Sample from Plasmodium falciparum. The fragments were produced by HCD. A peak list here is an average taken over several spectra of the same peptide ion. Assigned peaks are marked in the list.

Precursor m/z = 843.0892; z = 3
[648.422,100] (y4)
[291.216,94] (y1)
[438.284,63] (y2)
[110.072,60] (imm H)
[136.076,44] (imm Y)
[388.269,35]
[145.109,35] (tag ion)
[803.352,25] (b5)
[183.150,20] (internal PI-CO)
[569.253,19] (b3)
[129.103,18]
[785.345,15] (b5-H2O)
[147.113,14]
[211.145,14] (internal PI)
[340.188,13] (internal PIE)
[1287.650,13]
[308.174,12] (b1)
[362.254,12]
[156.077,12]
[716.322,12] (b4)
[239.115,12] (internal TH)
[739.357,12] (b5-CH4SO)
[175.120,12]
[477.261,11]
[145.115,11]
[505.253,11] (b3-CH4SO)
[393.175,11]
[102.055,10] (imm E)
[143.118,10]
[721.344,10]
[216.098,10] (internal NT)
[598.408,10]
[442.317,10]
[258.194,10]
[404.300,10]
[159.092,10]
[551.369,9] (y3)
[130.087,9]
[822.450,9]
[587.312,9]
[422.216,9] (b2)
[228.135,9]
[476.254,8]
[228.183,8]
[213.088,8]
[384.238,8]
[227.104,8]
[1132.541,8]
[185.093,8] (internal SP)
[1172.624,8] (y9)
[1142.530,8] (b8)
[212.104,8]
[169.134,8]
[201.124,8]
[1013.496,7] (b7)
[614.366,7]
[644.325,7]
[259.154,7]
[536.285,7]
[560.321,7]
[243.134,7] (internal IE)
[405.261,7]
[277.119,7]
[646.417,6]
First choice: [+144.1021]-YNM[+15.9949]FSPIEVNGDNTHPLFK[+144.1021]
Confidence: 99%
Competing matches: none
Modifications: an iTRAQ 4-plex tag on the N-terminus, oxidation on M3 and an iTRAQ 4-plex tag on K19; Calculated mass: 2526.2457 Da; Bond coverage: 12 of 18